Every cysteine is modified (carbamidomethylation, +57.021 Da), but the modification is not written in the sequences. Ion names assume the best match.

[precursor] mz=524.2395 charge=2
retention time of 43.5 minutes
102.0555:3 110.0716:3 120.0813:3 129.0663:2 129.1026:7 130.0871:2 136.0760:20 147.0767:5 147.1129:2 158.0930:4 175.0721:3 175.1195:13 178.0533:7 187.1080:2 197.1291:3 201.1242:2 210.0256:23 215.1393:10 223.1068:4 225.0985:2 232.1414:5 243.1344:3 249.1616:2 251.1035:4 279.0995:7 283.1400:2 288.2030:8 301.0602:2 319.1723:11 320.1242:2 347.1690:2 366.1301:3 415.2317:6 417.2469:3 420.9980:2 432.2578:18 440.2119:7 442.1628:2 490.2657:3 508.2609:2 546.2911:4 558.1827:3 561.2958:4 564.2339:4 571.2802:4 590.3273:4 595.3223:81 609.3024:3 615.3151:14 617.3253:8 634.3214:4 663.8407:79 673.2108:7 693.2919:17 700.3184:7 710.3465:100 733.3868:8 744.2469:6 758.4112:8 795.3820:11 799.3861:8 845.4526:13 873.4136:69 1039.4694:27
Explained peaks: 175.12 y1 +R, 319.17 y3 +GS, 432.26 y4 +L, 595.32 y5 +Y, 710.35 y6 +D, 873.41 y7 +Y, 175.07 b2 +SS, 158.09 y1-NH3, 415.23 y4-NH3, 347.17 y6-NH3²⁺, 320.12 b3-H2O, 147.08 a2, 223.11 internal-SY-CO, 251.10 internal-SY, 279.10 internal-YD, 366.13 internal-SYD, 442.16 internal-YDY, 136.08 immonium Y
Top hit: SSYDYLGSR (confidence 99%)
Formula: C45H66N12O17
Calculated mass: 1046.4669 Da
Precursor error: -2.3 ppm
Cleavages seen: 6 of 8
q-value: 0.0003
From protein: Uncharacterized protein (CHLRE_08g358552v5, A0A2K3DG91)
Position in protein: 54-62
Neutral mass: 1046.464 Da

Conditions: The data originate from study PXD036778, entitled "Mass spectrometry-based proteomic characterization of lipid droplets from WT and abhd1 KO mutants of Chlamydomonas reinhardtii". Source species: Chlamydomonas reinhardtii. Peptides were generated by digestion with trypsin. Acquisition instrument: Q Exactive HF.